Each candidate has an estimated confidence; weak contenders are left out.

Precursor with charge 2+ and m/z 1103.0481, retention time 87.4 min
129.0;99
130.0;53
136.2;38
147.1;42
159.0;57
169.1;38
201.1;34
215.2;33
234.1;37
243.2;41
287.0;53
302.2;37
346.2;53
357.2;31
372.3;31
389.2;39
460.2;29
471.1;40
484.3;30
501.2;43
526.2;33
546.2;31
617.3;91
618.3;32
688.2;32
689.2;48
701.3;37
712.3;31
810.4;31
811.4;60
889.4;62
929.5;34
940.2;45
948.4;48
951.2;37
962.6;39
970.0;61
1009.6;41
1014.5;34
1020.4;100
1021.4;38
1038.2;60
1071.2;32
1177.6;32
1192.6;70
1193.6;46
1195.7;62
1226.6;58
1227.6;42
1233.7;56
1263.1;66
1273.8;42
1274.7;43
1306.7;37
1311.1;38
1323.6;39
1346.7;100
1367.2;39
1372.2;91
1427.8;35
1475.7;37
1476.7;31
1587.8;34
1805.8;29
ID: ASQLSGWELNVMTVDDLQAK
Certainty: secure
Modifications: none | Chemical formula: C95H153N25O33S | Share of listed intensity explained: 31% | Backbone bonds with an ion: 10 of 19 | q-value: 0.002 | Residues the ladder does not order: A1-Q3, S5-W7, N10-V11, T13-V14, D15-L17, Q18-A19
Explained peaks:
- y1, 147.1
- y3, 346.2
- y6, 689.2
- y8, 889.4
- y9, 1020.4
- y11, 1233.7
- y11²⁺, 617.3
- y12, 1346.7
- y13, 1475.7
- y16, 1805.8
- b3, 287.0
- y1-H2O, 129.0
- b6-H2O, 526.2
- b7-H2O, 712.3
- y9 13C, 1021.4
- y13 13C, 1476.7

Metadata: The enzyme used for digestion was trypsin. These are HCD spectra acquired on Orbitrap Fusion. Fragment tolerance: 0.5 m/z.